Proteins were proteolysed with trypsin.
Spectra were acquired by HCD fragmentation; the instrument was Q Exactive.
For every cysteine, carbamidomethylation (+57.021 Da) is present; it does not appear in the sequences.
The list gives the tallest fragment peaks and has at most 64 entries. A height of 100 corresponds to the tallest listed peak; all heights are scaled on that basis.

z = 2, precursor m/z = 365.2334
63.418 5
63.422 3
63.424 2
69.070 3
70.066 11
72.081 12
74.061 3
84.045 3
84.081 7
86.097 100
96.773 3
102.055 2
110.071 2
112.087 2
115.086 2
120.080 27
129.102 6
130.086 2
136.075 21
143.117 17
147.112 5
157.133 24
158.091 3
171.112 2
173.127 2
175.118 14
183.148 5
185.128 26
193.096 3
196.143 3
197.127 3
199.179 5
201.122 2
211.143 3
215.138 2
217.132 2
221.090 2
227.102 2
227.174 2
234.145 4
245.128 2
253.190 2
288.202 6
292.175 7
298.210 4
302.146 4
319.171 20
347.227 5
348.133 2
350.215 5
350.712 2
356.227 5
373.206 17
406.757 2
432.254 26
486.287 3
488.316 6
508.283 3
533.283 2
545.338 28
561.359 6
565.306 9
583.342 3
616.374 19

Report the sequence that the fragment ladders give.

Precursor: m/z 365.2334; charge: 2+; neutral mass: 728.452 Da.

Here is the y series, read from the C-terminus and starting from water plus a proton (19.018):
y1 175.118: +156.100 = R
y3 319.171: +144.053 = perhaps G + S (order unknown)
y4 432.254: +113.083 = L/I
y5 545.338: +113.084 = L/I
y6 616.374: +71.036 = A
Step from the final y ion to the whole peptide (MH+): 113.09 = L/I

In the b series, reading runs from the N-terminus and begins at a proton (1.007):
b2 185.128: +184.121 = perhaps A + L/I (order unknown)
b3 298.210: +113.082 = L/I

Result: LALL[144.053 Da]R, incomplete where a mass is shown. Each L may be isoleucine.

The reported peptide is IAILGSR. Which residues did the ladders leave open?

GS accounts for the 144.053 gap (calc. 144.053).
Calculated mass 728.454 Da; observed 728.452 Da.

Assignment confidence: probable, 85%
Other candidates: IALLGSR (outside chance, 10%)
Assigned peaks, taking the likeliest candidate: Imm-L/I = 86.097, y5 = 545.338, y4 = 432.254, b2 = 185.128, a2 = 157.133, y3 = 319.171, y6 = 616.374, int. LG-CO = 143.117, y1 = 175.118, precursor-H2O^2 = 356.227, int. IL-CO = 199.179, y3-NH3 = 302.146, b3 = 298.210, y1-NH3 = 158.091, int. LG = 171.112, Imm-R-NH3 = 112.087, int. IL = 227.174